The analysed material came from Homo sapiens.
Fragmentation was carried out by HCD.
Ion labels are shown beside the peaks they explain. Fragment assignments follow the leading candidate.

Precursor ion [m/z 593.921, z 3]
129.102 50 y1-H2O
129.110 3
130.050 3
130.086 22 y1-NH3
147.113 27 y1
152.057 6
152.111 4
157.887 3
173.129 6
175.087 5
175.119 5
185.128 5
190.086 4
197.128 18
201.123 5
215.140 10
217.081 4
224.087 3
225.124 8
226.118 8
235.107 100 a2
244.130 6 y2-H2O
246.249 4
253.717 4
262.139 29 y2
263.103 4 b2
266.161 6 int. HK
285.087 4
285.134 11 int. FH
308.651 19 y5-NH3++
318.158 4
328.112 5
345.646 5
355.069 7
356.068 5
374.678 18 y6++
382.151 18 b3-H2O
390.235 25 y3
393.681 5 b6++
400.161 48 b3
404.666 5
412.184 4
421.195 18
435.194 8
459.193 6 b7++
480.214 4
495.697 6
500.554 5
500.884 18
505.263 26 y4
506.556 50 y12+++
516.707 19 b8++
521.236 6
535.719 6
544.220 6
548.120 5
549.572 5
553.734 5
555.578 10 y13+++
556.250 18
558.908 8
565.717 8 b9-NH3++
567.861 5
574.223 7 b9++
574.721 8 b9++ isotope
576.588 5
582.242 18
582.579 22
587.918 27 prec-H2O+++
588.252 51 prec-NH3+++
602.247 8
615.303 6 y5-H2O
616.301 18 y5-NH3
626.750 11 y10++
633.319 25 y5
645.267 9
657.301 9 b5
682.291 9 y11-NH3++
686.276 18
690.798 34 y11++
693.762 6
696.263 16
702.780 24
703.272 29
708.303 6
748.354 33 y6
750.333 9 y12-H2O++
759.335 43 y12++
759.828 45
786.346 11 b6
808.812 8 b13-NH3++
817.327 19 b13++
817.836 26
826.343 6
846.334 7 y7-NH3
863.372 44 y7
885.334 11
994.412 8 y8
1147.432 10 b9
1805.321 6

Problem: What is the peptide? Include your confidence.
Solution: DFHKEEMDDQDKDK (0.99)